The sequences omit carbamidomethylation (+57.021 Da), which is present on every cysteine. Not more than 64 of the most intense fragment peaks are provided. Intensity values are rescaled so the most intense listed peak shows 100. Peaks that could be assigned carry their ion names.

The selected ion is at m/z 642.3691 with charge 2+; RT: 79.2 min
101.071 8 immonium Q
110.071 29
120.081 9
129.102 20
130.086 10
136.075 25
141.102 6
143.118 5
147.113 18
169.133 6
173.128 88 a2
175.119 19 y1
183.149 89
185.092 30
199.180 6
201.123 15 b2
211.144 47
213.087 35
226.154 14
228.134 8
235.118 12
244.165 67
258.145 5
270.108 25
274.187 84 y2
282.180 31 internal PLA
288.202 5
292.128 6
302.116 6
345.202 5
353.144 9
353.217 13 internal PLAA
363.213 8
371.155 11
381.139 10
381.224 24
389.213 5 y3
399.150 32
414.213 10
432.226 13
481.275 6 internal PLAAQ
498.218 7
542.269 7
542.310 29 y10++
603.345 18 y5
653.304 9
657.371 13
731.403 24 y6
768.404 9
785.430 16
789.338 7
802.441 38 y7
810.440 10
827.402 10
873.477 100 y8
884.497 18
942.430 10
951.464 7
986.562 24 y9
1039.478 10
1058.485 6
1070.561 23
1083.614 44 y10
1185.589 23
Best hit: TVPLAAQTLDVR, confident
Chemical formula: C56H98N16O18
Calculated monoisotopic mass: 1282.7245 Da
Precursor error: -0.7 ppm
Explained intensity: 41%
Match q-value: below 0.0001

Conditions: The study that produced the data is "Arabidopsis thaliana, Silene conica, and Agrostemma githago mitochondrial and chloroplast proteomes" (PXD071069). Sample conditions: organism: Arabidopsis thaliana; strain: Col-0; material: purified chloroplasts from rosette leaves; time: about 9 weeks after sowing; medium: potting mix, short day (10 h light); extract: PreOmics iST lysis, S-trap tryptic digest. Protease: trypsin. MS/MS on Q Exactive HF, fragmentation by HCD.